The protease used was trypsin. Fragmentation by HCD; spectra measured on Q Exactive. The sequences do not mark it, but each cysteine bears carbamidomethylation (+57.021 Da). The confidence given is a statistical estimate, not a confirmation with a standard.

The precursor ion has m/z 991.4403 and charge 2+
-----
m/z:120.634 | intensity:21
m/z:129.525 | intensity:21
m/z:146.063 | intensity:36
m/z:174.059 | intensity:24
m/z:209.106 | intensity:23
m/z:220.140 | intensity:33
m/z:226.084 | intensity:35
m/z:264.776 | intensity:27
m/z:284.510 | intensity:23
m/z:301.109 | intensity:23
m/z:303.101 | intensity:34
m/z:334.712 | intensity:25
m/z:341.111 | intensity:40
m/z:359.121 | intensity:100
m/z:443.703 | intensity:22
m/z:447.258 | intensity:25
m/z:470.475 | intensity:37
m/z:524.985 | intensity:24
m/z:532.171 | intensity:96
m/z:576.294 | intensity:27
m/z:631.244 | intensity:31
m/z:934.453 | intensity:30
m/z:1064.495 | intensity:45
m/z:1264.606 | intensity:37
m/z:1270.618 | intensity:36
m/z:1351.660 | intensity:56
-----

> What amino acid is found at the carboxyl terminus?
K (lysine).

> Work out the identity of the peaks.
146.06	a1
174.06	b1
303.10	b2
341.11	int END-H2O
359.12	int END
447.26	y4
532.17	b4
576.29	y5
631.24	b5
1064.50	y9
1264.61	y11
1351.66	y12

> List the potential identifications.
(ac)-MENDVSSLMLEDEKGDK [secure]

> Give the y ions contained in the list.
y4, y5, y9, y11 and y12.

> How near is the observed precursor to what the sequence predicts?
The mass error is +0.2 ppm, as the calculated m/z is 991.4401.

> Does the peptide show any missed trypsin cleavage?
1, C-terminal to K14.